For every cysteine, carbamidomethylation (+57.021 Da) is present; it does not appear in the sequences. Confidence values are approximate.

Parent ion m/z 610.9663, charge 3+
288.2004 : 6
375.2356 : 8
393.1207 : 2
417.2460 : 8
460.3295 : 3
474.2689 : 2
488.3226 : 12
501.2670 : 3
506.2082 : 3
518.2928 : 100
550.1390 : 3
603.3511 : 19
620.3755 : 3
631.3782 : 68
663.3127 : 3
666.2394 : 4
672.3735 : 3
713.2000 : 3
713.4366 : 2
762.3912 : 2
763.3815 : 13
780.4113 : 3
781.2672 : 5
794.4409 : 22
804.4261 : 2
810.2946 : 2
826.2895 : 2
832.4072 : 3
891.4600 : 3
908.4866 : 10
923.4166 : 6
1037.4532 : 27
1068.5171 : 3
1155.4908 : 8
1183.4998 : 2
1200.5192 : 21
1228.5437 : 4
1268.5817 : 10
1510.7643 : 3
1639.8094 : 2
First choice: KVFLDCCNYITELR (99%)
Mods: only the fixed ones; Calculated mass: 1829.8804 Da; Error: -1.8 ppm; Explained intensity: 84%; Backbone bonds with an ion: 10 of 13; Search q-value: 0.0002; Protein match: Complement C3 (C3, P01024); Observed mass: 1829.877 Da; Order not fixed by the main ion series: K1-F3, L13-R14
Identified fragments:
| m/z | ion |
|---|---|
| 288.2004 | y2 |
| 375.2356 | b3 |
| 417.2460 | y3 |
| 460.3295 | a4 |
| 488.3226 | b4 |
| 501.2670 | y4-17 |
| 518.2928 | y4 |
| 550.1390 | int DCCN |
| 603.3511 | b5 |
| 631.3782 | y5 |
| 763.3815 | b6 |
| 794.4409 | y6 |
| 891.4600 | y7-17 |
| 908.4866 | y7 |
| 923.4166 | b7 |
| 1037.4532 | b8 |
| 1068.5171 | y8 |
| 1183.4998 | b9-17 |
| 1200.5192 | b9 |
| 1228.5437 | y9 |

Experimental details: The sample was sourced from Homo sapiens. Digestion protease: trypsin. The experiment used timsTOF Pro as its mass spectrometer. Where isotope peaks gave a fragment's charge, it was converted to its singly charged m/z.